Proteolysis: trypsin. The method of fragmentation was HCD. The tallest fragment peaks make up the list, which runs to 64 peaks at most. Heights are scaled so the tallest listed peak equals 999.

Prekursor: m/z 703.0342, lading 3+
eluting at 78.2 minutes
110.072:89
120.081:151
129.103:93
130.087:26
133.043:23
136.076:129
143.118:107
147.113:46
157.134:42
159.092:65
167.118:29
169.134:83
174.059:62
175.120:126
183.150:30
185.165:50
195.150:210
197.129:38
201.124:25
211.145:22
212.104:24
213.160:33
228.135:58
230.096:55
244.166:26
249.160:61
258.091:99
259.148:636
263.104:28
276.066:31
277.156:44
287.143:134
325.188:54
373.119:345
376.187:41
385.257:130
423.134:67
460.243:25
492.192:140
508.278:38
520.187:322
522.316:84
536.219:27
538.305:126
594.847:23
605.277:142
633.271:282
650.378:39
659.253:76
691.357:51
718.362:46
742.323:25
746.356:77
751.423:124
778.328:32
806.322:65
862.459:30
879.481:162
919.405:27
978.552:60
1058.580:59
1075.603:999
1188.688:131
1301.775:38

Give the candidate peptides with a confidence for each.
{"[Acetyl]-MIPC[Carbamidomethyl]DFLIPVQTQHPIR": "99%"}

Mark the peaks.
- y9, 1075.60
- a2, 259.15
- internal-PC[Carbamidomethyl]D, 373.12
- internal-PC[Carbamidomethyl]DF, 520.19
- internal-PC[Carbamidomethyl]DFL, 633.27
- y7, 879.48
- imm F, 120.08
- b2, 287.14
- y10, 1188.69
- y3, 385.26
- y1, 175.12
- y9++, 538.31
- y6, 751.42
- internal-PC[Carbamidomethyl], 258.09
- imm H, 110.07
- y4, 522.32
- internal-PV-CO, 169.13
- internal-PC[Carbamidomethyl]DFLI, 746.36
- b5, 659.25
- internal-C[Carbamidomethyl]DF, 423.13
- b6, 806.32
- b1, 174.06
- y8, 978.55
- y9-NH3, 1058.58
- internal-VQ, 228.14
- internal-PC[Carbamidomethyl]-CO, 230.10
- internal-PVQ, 325.19
- internal-PVQTQH, 691.36
- internal-DFL, 376.19
- y5, 650.38
- internal-PV, 197.13
- y11, 1301.78
- a6, 778.33
- internal-C[Carbamidomethyl]D, 276.07
- internal-IP-CO, 183.15
- y14++, 862.46
- internal-DF, 263.10
- internal-C[Carbamidomethyl]DFL, 536.22
- b7, 919.41
- y10++, 594.85
- imm C(cam), 133.04
- internal-IP, 211.15

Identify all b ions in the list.
b1, b2, b5, b6 and b7.

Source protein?
Glucose-6-phosphate isomerase (GPI, P06744), residues 401 to 417.

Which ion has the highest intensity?
Peak at m/z 1075.603, assigned y9: the last 9 residues (PVQTQHPIR), charge 1+.